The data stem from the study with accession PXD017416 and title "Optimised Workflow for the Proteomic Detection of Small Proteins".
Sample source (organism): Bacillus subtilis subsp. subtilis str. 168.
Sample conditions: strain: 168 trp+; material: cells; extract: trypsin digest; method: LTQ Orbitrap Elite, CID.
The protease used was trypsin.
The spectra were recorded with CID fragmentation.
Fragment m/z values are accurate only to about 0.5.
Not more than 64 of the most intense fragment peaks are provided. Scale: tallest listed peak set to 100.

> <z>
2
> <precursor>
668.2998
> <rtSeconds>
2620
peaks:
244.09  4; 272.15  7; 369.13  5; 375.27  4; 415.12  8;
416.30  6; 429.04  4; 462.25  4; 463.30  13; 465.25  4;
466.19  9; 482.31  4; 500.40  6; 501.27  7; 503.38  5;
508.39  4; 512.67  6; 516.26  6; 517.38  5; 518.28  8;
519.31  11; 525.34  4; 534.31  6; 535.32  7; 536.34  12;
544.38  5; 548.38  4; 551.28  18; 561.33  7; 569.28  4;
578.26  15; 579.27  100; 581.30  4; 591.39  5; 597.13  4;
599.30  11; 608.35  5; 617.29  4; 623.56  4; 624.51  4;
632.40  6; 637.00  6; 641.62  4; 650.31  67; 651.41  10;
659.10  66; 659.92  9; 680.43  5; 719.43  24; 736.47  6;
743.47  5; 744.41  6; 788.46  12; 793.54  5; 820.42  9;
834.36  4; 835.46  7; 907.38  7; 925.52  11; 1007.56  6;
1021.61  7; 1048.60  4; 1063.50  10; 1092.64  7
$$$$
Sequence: [+57.0215]-DAANSTPQFGDR
Posterior probability: 0.30
Other contenders: D[+57.0215]AANSTPQFGDR (0.05); something else (0.65)
The fragments leave the site open.
Precursor neutral mass: 1334.585 Da
Ions assigned, taking the likeliest candidate: 244.09 (b2+), 272.15 (y2-H2O+), 516.26 (b5+), 599.30 (b6-H2O+), 617.29 (b6+), 659.10 (prec-H2O++), 719.43 (y6+), 820.42 (y7+), 907.38 (y8+), 1021.61 (y9+), 1092.64 (y10+)